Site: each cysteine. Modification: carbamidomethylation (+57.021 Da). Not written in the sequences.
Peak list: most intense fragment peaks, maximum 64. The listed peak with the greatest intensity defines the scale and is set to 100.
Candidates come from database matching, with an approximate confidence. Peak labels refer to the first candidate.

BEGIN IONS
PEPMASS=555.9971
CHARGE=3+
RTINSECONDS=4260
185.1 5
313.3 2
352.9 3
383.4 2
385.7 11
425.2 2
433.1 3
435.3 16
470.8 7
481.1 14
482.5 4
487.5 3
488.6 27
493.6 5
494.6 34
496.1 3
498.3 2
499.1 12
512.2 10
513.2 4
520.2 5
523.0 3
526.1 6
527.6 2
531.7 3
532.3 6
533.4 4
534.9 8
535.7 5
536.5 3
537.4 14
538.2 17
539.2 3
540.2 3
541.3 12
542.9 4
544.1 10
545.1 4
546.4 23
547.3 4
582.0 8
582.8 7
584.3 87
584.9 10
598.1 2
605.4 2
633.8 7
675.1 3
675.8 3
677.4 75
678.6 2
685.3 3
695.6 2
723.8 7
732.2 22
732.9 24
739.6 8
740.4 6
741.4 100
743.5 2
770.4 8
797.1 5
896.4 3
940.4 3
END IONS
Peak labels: 770.4 is y(6) | 385.7 is y(6)++ | 435.3 is y(7)++ +V | 470.8 is y(8)++ +A | 534.9 is y(9)++ +Q | 584.3 is y(10)++ +V | 677.4 is y(12)++ +SV | 741.4 is y(13)++ +Q | 494.6 is y(13)+++ | 185.1 is b(2) +AL | 499.1 is b(5) +QSV | 481.1 is b(5)-H2O | 488.6 is b(10)-H2O++ or y(13)-H2O+++
Proposed sequence: ALQSVVQAVPLHELR[Label:13C(6)] (confidence 99%)
Molecular formula: C68[13C]6H126N22O21 | Precursor mass error: +1.5 ppm | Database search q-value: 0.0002 | Organism: Mus musculus

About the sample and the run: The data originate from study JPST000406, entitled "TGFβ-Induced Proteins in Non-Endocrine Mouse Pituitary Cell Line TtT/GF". Sample source (organism): Mus musculus. Sample details: strain: TtT/GF; material: cultured cells; silac mix: vehicle (light) and TGFβ (heavy); fraction: fraction 16. Enzymatic digestion was performed using trypsin. The instrument was LTQ Orbitrap. Low-resolution MS/MS; allow 0.5 m/z on fragment masses.